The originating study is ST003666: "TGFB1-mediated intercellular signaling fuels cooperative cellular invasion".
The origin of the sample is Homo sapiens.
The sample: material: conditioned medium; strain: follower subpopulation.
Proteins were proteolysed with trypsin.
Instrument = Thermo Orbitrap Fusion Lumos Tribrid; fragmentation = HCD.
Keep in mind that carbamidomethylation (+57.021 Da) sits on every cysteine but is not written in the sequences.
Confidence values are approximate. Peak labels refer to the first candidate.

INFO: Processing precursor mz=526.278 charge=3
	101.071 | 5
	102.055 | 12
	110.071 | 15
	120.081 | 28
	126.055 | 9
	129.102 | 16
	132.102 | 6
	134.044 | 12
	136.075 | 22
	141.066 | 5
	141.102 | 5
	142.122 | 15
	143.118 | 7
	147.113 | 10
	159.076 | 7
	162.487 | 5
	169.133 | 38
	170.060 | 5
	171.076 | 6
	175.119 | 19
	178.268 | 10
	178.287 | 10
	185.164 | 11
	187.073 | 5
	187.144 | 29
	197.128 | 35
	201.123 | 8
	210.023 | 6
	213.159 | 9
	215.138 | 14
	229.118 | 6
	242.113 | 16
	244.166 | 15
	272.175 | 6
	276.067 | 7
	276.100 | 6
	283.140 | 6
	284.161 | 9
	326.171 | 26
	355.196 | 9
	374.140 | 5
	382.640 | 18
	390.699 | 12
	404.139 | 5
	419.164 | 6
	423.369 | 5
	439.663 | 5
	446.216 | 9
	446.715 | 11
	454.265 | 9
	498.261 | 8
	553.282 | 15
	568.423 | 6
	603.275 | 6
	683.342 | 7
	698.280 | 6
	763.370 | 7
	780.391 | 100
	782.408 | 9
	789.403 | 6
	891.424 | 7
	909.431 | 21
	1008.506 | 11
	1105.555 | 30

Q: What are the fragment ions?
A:
101.071: imm Q
102.055: imm E
110.071: imm H
141.066: internal-SA-H2O
159.076: internal-SA
175.119: y1
187.144: a2
197.128: b2-H2O
201.123: internal-VE-CO
215.138: b2
229.118: internal-VE
283.140: internal-PGQ
284.161: b3-H2O
326.171: internal-PVE
355.196: b4-H2O
390.699: y6^2
446.216: y7-H2O^2
446.715: y7-NH3^2
454.265: b5-H2O
498.261: y3
553.282: y9^2
683.342: y5
763.370: y6-NH3
780.391: y6
891.424: y7-H2O
909.431: y7
1008.506: y8
1105.555: y9

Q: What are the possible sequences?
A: LTSAVPVEPGQWHR
Est. probability: 0.99